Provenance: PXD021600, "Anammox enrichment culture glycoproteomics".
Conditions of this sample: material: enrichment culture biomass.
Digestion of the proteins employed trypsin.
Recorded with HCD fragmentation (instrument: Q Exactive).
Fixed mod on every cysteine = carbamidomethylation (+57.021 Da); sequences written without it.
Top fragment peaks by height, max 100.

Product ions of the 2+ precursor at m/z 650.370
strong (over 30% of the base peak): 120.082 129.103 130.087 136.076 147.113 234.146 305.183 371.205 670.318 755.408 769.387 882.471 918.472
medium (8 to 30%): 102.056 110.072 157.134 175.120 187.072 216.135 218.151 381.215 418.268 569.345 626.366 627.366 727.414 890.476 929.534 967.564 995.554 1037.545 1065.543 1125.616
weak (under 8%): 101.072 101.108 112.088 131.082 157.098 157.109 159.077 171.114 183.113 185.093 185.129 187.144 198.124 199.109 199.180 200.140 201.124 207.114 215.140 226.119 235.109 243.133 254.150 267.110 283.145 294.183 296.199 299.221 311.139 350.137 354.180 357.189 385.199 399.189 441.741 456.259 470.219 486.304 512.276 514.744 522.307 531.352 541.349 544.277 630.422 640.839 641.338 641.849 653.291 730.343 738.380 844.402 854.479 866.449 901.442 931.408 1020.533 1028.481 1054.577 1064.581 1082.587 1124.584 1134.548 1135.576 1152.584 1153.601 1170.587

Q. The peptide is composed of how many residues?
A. 12 residues long.

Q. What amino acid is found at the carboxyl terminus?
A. Lysine, symbol K.

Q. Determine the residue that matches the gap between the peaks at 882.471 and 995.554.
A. Measured gap 113.083 versus residue mass 113.084: a match to leucine or isoleucine (L/I).

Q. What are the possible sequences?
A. RVDPSDVLISAK - confident

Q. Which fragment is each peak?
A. Imm-K (101.108), Imm-R-NH3 (112.088), y1-H2O (129.103), y1-NH3 (130.087), y1 (147.113), y2-H2O (200.140), y2-NH3 (201.124), y2 (218.151), y3 (305.183), b3-NH3 (354.180), b3 (371.205), b7^2 (385.199), internal-VDPS (399.189), y4 (418.268), b8^2 (441.741), internal-PSDVL (512.276), y5 (531.352), y6 (630.422), b6-NH3 (653.291), b6 (670.318), b7 (769.387), a8 (854.479), b8 (882.471), y9 (929.534), a9 (967.564), b9 (995.554), b10-H2O (1064.581), b10 (1082.587), y11-H2O (1125.616)
Probably mixed in: RAEVIGEYFSK, charge 2, m/z 649.84; its peaks: y2 (234.146), b3 (357.189), y3 (381.215), b4 (456.259), y4 (544.277), b5 (569.345), b6 (626.366), y6 (730.343), b7 (755.408), b8 (918.472), b9 (1065.543)